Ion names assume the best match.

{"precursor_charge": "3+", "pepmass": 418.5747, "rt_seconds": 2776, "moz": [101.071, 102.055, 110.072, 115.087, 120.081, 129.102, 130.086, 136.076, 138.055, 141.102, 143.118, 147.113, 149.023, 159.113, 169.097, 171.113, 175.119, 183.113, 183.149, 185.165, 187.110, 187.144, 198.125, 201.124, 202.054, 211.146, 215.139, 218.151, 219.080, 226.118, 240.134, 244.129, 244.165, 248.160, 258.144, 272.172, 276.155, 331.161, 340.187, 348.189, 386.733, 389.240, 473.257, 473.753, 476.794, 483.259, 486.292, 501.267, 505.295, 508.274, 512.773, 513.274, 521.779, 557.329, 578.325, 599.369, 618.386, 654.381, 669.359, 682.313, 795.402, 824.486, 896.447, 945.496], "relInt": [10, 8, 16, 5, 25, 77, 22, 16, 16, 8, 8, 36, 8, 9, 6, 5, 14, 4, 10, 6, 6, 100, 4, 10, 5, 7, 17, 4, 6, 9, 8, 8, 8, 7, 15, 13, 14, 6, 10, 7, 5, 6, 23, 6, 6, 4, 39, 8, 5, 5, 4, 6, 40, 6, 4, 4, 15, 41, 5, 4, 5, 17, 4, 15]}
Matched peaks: 102.06 -> immonium E, 129.10 -> y1-18, 130.09 -> y1-17, 147.11 -> y1, 159.11 -> a2, 169.10 -> b2-18, 187.11 -> b2, 244.13 -> b5(2+), 258.14 -> y2-18, 276.16 -> y2, 331.16 -> internal SN(deam)K, 340.19 -> internal PIE, 389.24 -> y3, 476.79 -> y9(2+), 486.29 -> y4, 508.27 -> internal PAPIE, 557.33 -> y5, 654.38 -> y6, 824.49 -> y8
Leading candidate: VSN(deam)KGLPAPIEK
Posterior probability: 98%
PTMs: deamidation on N3 | Molecular formula: C56H96N14O18 | Calculated mass: 1252.7027 Da | Backbone bonds with an ion: 10 of 11 | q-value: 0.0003 | Order not shown by the fragments: V1-S2

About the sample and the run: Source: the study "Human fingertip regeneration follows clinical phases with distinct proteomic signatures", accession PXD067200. The sample material stems from Homo sapiens. Wound fluid proteins separated by gel; gel regions excised, reduced, alkylated, in-gel trypsin digested; retention time peptide standards spiked; nano-LC with trap column, 90 min gradient; Q Exactive HF data-dependent acquisition, label-free. Experimental condition: material: wound fluid; clinical group: fingertip amputation wound; treatment: silicone finger cap. Digestion was done with trypsin. Mass spectrometer: Q Exactive HF.